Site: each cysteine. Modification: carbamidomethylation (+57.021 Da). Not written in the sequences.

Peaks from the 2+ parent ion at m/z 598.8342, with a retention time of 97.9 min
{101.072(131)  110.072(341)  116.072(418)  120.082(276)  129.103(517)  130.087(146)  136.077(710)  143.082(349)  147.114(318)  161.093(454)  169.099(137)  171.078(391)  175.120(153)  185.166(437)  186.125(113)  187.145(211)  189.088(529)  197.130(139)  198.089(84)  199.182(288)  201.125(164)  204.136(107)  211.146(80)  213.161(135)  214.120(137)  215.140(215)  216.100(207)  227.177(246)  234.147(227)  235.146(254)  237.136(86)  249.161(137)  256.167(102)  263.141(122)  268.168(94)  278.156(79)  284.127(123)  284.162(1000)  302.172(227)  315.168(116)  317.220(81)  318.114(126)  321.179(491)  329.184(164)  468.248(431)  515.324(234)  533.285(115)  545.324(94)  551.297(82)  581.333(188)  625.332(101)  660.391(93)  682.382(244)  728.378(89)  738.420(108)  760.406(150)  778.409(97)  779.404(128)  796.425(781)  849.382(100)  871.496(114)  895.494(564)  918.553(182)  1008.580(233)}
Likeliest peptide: STLVNTLFSSK (confidence 0.99)
Elemental formula: C53H89N13O18; Precursor error: +7.5 ppm; Intensity explained: 61%; Bond coverage: 9 of 10; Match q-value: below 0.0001; Protein match: Cell division control protein 10 (CDC10, P39827); Location: 51-61; Taxon: Candida albicans; Measured neutral mass: 1195.654 Da
Peaks accounted for:
| m/z | ion |
|---|---|
| 120.08 | imm(F) |
| 129.10 | y1-H2O |
| 130.09 | y1-NH3 |
| 147.11 | y1 |
| 161.09 | a2 |
| 171.08 | b2-H2O |
| 185.17 | int(LV-CO) |
| 186.13 | int(VN-CO) |
| 187.15 | int(TL-CO) |
| 189.09 | b2 |
| 197.13 | int(TL-H2O) |
| 198.09 | int(NT-H2O) |
| 213.16 | int(LV) |
| 214.12 | int(VN) |
| 215.14 | int(TL) |
| 216.10 | int(NT) |
| 234.15 | y2 |
| 284.16 | b3-H2O |
| 302.17 | b3 |
| 315.17 | int(VNT) |
| 321.18 | y3 |
| 329.18 | int(NTL) |
| 468.25 | y4 |
| 581.33 | y5 |
| 682.38 | y6 |
| 778.41 | y7-H2O |
| 779.40 | y7-NH3 |
| 796.43 | y7 |
| 895.49 | y8 |
| 1008.58 | y9 |

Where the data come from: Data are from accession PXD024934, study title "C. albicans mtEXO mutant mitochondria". Organism: Candida albicans. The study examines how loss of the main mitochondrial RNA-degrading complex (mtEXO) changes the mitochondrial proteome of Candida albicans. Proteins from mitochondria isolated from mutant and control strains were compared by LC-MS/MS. Sample details: material: isolated mitochondria; extract: FASP trypsin digest. Cleavage enzyme: trypsin. Fragment spectra were generated by HCD and measured on LTQ Orbitrap Elite.